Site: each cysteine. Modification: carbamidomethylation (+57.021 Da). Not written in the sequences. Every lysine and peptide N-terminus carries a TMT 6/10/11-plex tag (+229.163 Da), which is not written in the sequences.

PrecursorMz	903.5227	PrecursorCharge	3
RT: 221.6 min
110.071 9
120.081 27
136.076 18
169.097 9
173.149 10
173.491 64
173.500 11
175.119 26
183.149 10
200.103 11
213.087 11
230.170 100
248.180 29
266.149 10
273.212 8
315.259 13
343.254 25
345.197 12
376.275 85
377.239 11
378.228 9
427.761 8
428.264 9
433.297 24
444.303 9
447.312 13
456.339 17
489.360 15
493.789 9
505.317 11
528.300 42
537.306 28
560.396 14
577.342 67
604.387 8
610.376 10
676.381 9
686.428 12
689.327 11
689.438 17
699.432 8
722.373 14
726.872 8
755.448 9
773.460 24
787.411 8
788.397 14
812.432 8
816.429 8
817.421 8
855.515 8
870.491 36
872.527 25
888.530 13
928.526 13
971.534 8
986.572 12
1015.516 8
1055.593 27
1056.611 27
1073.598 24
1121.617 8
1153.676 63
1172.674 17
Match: LLTESVNSVIAQAPPAAQEALK
Assignment confidence: 0.99
Chemical formula: C115[13C]8H208N28[15N]2O37
Intensity explained: 49%
Order not fixed by the main ion series: T3-E4, I10-A13, P14-A16, A17-Q18
Fragment annotation:
- 376.275: y1
- 489.360: y2
- 560.396: y3
- 689.438: y4
- 888.530: y6
- 1153.676: y9
- 577.342: y9(2+)
- 343.254: b1
- 456.339: b2
- 686.428: b4
- 773.460: b5
- 872.527: b6
- 986.572: b7
- 1073.598: b8
- 1172.674: b9
- 755.448: b5-18
- 1055.593: b8-18
- 315.259: a1
- 169.097: internal AP
- 200.103: internal AQ
- 266.149: internal APP
- 230.170: intact tag

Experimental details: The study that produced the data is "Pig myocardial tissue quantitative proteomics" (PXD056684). This sample is of Sus scrofa domesticus origin. The study asks how low cumulative doses of doxorubicin affect the myocardium of pigs with pre-existing left ventricular pressure overload from aortic banding. Sixteen pigs were split into control, doxorubicin, banding and banding plus doxorubicin groups, and the heart tissue was analysed by TMT10plex quantitative proteomics, with groups mixed within each multiplex run. The sample: strain: Large White; material: myocardial tissue. The protease used was trypsin. MS2 spectra: HCD, acquired on Orbitrap Fusion.